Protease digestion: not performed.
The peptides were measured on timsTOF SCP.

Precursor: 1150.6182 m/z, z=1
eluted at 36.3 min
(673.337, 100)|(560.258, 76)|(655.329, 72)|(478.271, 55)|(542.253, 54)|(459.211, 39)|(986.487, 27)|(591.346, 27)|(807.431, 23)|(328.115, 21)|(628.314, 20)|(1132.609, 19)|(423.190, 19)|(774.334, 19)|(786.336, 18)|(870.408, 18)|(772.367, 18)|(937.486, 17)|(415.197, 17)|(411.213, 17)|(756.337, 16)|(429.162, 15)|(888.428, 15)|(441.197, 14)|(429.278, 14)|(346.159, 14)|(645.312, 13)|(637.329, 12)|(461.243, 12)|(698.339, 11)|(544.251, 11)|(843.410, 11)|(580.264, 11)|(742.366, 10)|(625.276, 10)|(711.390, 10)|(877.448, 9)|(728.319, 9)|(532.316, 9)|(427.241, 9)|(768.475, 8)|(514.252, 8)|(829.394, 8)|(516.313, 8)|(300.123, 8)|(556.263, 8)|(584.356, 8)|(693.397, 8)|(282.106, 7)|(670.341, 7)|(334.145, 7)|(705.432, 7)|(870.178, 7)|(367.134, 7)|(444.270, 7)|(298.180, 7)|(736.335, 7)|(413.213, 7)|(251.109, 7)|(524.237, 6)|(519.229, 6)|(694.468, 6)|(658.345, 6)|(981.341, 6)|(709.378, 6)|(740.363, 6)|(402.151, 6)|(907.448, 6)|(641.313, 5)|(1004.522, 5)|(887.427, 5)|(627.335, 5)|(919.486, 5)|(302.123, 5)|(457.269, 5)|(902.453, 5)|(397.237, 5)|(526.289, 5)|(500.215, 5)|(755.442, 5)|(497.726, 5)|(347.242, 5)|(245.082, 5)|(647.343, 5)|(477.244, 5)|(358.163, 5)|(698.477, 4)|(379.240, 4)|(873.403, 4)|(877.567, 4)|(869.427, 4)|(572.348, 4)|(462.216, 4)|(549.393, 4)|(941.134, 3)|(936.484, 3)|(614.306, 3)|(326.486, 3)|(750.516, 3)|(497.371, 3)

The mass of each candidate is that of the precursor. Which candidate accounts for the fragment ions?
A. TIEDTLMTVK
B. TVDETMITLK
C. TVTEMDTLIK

A, TIEDTLMTVK. The matched b and y ions number 9 for A, 1 for B and 1 for C.

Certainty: near certain, 99%
Annotation:
* 347.242 = y3 +TVK
* 478.271 = y4 +M
* 591.346 = y5 +L
* 807.431 = y7 +DT
* 936.484 = y8 +E
* 459.211 = b4
* 560.258 = b5 +T
* 673.337 = b6 +L
* 1004.522 = b9 +MTV
* 542.253 = b5-H2O
* 655.329 = b6-H2O
* 887.427 = b8-H2O
* 986.487 = b9-H2O
* 1132.609 = p-H2O
* 245.082 = int(ED)
* 358.163 = int(IED)